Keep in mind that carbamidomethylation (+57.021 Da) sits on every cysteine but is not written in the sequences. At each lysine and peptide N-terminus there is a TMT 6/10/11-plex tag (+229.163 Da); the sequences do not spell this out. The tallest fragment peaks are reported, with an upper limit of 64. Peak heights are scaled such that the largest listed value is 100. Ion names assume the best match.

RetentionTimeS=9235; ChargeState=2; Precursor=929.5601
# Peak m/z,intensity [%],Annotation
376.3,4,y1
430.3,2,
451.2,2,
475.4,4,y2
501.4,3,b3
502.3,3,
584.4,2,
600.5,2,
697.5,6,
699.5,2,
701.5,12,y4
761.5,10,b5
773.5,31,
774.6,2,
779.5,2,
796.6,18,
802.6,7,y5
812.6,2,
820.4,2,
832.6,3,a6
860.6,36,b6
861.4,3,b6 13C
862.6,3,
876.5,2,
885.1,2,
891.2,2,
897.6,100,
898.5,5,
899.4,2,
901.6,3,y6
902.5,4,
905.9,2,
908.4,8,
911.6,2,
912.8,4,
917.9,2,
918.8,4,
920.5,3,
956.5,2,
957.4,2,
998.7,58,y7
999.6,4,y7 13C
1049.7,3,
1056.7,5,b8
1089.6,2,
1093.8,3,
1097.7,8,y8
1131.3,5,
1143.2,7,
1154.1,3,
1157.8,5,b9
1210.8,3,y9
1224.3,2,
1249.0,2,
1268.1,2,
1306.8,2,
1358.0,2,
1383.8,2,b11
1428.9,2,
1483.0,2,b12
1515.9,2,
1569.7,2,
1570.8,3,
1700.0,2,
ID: LSAM(ox)LVPVTPEVK - 99%
Calculated mass: 1857.1051 Da | Matched intensity: 39% | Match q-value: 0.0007 | Protein's organism: Homo sapiens | Order taken from the database: L1-A3, P10-E11

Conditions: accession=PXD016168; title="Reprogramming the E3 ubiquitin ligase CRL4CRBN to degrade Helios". The specimen is from Homo sapiens. Conditions of this sample: run type: fraction series; strain: Jurkat; material: cells; health: T-cell acute lymphoblastic leukemia cell line; time: 4 hours; tmt channels: vehicle (DMSO) x3, ALV1 1 µM, ALV2 1 µM; fraction: 17. Peptides were produced with trypsin as the protease. Instrument: Orbitrap Fusion Lumos; fragmentation: CID. Low-resolution MS/MS; allow 0.5 m/z on fragment masses.